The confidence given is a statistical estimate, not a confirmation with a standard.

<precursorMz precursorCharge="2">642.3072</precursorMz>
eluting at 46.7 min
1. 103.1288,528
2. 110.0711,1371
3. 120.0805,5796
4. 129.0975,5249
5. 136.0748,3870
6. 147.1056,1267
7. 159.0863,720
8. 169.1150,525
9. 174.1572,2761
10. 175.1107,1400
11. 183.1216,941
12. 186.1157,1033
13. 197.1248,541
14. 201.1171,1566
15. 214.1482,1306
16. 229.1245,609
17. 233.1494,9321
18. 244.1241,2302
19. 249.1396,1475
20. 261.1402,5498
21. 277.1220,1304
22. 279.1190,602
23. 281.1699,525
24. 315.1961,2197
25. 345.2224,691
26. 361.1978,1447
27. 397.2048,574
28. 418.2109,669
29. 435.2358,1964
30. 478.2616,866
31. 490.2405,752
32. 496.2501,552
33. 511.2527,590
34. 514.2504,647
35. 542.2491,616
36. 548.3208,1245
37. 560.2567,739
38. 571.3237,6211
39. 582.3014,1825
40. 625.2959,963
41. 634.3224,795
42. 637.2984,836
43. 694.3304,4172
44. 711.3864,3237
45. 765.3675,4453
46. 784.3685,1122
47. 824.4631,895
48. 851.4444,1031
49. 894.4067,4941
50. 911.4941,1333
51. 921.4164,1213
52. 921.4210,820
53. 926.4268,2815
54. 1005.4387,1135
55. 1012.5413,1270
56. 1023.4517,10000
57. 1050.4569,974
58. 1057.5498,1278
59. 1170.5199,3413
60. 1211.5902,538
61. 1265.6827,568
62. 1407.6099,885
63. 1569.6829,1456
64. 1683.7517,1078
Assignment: IFEEAGFEWR - 99%
Molecular formula: C61H82N14O17
Calculated monoisotopic mass: 1282.5982 Da
Precursor error: +1.3 ppm
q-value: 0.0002
Measured neutral mass: 1282.600 Da
Annotated peaks: 361.20 is y2, 490.24 is y3, 694.33 is y5, 765.37 is y6, 894.41 is y7, 1023.45 is y8, 1170.52 is y9, 1005.44 is y8-H2O, 120.08 is F immonium

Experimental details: Proteins were cut into peptides with trypsin.